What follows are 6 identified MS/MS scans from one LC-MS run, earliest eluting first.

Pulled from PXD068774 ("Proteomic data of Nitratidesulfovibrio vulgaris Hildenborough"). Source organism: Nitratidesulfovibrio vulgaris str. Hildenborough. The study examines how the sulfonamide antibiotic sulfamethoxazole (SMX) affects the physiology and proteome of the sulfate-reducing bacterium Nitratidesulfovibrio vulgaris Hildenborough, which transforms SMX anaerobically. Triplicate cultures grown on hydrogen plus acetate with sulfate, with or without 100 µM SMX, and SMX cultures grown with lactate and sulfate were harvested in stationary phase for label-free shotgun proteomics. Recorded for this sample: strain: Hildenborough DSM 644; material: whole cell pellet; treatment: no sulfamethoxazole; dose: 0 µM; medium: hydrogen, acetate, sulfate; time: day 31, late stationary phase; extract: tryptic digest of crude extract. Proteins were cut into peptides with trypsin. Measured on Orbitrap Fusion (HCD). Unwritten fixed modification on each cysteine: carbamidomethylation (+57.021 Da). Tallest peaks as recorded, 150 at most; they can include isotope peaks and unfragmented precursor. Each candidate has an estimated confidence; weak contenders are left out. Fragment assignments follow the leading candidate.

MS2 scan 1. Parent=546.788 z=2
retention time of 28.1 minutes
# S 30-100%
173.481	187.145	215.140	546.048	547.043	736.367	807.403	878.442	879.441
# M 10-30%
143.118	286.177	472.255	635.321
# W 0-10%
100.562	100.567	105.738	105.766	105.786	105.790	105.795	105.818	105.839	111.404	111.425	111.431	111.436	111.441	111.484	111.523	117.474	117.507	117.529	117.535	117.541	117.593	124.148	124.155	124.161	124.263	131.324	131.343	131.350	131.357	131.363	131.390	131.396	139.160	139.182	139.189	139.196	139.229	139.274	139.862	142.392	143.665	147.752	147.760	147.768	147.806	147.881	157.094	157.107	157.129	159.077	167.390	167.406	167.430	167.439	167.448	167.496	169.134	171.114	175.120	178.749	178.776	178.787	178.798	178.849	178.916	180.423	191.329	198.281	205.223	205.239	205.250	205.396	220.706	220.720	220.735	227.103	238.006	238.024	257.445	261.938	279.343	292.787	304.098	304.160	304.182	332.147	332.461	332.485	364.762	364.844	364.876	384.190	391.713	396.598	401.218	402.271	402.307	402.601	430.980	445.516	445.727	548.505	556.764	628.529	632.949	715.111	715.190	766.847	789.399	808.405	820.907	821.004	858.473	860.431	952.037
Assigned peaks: 175.120 is y1, 187.145 is a2, 215.140 is b2, 227.103 is PE internal, 286.177 is b3, 304.160 is y2, 384.190 is y3-17, 401.218 is y3, 472.255 is y4, 635.321 is y5, 736.367 is y6, 789.399 is y7-18, 807.403 is y7, 808.405 is y7 isotope, 860.431 is y8-18, 878.442 is y8, 879.441 is y8 isotope
Interpretation: TLAATYAPER [99%]
Formula: C48H77N13O16
Bonds covered: 8 of 9
Protein match: Histidinol-phosphatase (DVU_2490, Q728W2)
Location: 69-78

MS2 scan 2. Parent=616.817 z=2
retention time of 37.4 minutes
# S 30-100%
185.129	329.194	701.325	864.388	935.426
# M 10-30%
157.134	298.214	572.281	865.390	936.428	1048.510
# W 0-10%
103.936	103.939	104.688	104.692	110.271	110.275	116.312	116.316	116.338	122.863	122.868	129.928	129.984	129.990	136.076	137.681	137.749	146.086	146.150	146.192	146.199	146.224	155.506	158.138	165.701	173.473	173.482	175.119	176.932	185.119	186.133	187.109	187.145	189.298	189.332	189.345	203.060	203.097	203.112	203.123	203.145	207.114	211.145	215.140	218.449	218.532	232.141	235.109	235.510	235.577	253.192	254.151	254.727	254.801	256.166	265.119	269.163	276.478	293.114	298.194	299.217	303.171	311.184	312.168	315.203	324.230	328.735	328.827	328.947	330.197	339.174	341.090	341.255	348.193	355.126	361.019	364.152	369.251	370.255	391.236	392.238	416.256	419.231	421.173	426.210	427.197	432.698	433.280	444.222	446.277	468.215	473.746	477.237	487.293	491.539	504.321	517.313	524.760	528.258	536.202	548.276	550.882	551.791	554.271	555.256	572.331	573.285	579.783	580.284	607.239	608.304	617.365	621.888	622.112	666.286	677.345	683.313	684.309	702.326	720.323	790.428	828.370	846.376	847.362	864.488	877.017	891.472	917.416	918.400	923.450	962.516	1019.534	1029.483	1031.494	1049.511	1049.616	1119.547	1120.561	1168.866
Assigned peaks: 136.076 is Imm-Y, 157.134 is a2, 158.138 is a2 isotope, 175.119 is y1, 185.129 is b2, 186.133 is b2 isotope, 207.114 is AY-28 internal, 232.141 is y2, 235.109 is AY internal, 256.166 is ALA internal, 265.119 is YE-28 internal, 293.114 is YE internal, 298.214 is b3, 299.217 is b3 isotope, 311.184 is y3-18, 312.168 is y3-17, 329.194 is y3, 330.197 is y3 isotope, 341.255 is a4, 348.193 is LAY internal, 364.152 is AYE internal, 369.251 is b4, 370.255 is b4 isotope, 419.231 is ALAY internal, 421.173 is YEQ internal, 426.210 is y4-18, 427.197 is y4-17, 432.698 is y7(2+), 444.222 is y4, 468.215 is y8(2+), 477.237 is LAYE internal, 524.760 is y9(2+), 536.202 is YEQD internal, 554.271 is y5-18, 555.256 is y5-17, 572.281 is y5, 573.285 is y5 isotope, 608.304 is p-17(2+), 683.313 is y6-18, 701.325 is y6, 702.326 is y6 isotope, 846.376 is y7-18, 847.362 is y7-17, 864.388 is y7, 865.390 is y7 isotope, 917.416 is y8-18, 918.400 is y8-17, 935.426 is y8, 936.428 is y8 isotope, 1048.510 is y9, 1049.511 is y9 isotope, 1119.547 is y10
Interpretation: LALAYEQDPGR [99%]
Formula: C54H85N15O18
Bonds covered: 10 of 10
Protein match: Adenosylhomocysteinase (ahcY, Q72EH1)
Location: 179-189

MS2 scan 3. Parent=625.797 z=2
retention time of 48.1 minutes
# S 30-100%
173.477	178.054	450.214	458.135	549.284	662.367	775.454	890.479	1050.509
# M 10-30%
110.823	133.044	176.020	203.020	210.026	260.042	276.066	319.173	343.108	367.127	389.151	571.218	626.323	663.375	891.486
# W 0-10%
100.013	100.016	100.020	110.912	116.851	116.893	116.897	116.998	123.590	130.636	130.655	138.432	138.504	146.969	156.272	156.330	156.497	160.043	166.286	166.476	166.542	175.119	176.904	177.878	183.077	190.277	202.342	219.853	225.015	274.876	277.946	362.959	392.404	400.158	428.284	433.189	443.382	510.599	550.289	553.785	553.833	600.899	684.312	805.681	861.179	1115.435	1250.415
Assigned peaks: 133.044 is Imm-C(cam), 175.119 is y1, 183.077 is b2-18, 276.066 is CD internal, 319.173 is y3, 343.108 is b3-18, 389.151 is CDL internal, 433.189 is y4-17, 450.214 is y4, 458.135 is b4-18, 549.284 is y5, 550.289 is y5 isotope, 571.218 is b5-18, 662.367 is y6, 663.375 is y6 isotope, 775.454 is y7, 890.479 is y8, 891.486 is y8 isotope, 1050.509 is y9
Interpretation: EACDLIVMGSR [99%]
Formula: C50H87N15O18S2
Bonds covered: 8 of 10
Protein match: Universal stress protein family (DVU_0423, Q72EZ5)
Location: 102-112

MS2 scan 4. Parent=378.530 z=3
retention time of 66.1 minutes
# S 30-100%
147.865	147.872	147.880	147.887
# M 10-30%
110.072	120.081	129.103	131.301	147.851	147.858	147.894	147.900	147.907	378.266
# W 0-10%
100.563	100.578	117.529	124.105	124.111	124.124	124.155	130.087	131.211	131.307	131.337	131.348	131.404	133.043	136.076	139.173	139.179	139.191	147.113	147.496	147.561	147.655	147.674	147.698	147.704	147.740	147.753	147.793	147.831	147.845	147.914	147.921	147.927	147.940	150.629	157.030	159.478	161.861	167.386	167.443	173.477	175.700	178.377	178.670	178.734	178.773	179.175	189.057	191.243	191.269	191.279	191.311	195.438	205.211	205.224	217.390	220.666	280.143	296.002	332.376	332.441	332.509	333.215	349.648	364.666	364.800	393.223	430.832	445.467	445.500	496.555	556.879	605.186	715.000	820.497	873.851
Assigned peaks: 110.072 is Imm-H, 120.081 is Imm-F, 129.103 is y1-18, 130.087 is y1-17, 133.043 is Imm-C(cam), 147.113 is y1, 280.143 is b3, 333.215 is y3, 393.223 is b4
Interpretation: AAHLTCFSVK [90%]
Formula: C50H80N14O14S
Bonds covered: 4 of 9
Protein match: Diaminopimelate decarboxylase (lysA-1, Q72BI9)
Location: 51-60

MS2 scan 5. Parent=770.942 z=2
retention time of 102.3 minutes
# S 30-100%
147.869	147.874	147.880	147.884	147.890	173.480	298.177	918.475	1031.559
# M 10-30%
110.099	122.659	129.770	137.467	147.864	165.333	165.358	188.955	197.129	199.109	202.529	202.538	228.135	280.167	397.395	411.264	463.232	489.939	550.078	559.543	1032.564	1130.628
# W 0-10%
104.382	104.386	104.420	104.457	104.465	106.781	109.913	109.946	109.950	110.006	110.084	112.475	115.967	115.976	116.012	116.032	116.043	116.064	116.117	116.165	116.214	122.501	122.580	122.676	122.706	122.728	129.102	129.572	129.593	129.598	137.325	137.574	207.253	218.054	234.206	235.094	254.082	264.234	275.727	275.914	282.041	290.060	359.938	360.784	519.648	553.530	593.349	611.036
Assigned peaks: 129.102 is y1-18, 199.109 is b2, 280.167 is b3-18, 298.177 is b3, 411.264 is b4, 463.232 is y4, 918.475 is y9, 1031.559 is y10, 1032.564 is y10 isotope, 1130.628 is y11
Interpretation: TPVLVLGDAIVGQMK [90%]
Formula: C69H121N17O20S
Bonds covered: 6 of 14
Protein match: Pyruvate flavodoxin/ferredoxin oxidoreductase, thiamine diP-binding domain protein (DVU_3349, Q725S5)
Location: 167-181

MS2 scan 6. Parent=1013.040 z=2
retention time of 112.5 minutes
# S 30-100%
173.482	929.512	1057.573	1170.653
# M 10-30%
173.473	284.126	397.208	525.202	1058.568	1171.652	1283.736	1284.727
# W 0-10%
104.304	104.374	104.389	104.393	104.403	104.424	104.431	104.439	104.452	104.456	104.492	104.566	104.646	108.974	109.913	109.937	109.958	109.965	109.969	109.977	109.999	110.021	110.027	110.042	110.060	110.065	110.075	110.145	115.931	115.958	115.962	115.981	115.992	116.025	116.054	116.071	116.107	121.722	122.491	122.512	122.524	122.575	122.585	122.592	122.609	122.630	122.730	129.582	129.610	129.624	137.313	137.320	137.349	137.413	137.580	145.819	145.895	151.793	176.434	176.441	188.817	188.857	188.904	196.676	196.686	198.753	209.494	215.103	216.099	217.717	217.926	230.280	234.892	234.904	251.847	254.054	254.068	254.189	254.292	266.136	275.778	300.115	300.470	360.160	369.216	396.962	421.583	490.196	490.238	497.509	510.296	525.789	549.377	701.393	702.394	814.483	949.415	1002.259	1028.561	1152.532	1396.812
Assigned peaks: 215.103 is b2, 284.126 is PDA internal, 397.208 is PDAL internal, 510.296 is PDALI internal, 701.393 is y7, 814.483 is y8, 929.512 is y9, 1057.573 is y10, 1058.568 is y10 isotope, 1170.653 is y11, 1171.652 is y11 isotope, 1283.736 is y12, 1396.812 is y13
Interpretation: DVMPDALILQDLGVAEVAR [90%]
Formula: C88H149N23O29S
Bonds covered: 8 of 18
Protein match: Peptidase, U32 family (DVU_3314, Q725W1)
Location: 89-107